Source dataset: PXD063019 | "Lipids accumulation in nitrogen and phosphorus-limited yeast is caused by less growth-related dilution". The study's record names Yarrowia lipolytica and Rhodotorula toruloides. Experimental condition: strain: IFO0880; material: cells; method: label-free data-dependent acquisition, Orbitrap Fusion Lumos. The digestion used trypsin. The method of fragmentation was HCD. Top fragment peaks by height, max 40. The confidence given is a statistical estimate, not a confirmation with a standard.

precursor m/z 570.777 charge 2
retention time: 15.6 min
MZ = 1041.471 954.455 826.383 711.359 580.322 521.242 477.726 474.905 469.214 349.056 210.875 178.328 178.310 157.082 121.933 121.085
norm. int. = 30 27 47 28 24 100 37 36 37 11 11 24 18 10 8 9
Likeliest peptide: VSQDMYNRK
How sure: very strong, 99%
Modified residues: none | Formula: C47H77N15O16S | Share of listed intensity explained: 72% | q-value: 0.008 | Neutral mass: 1139.539 Da
Peak assignments: [(469.214, "y7-NH3++"), (477.726, "y7++"), (521.242, "y8++"), (580.322, "y4"), (711.359, "y5"), (826.383, "y6"), (954.455, "y7"), (1041.471, "y8")]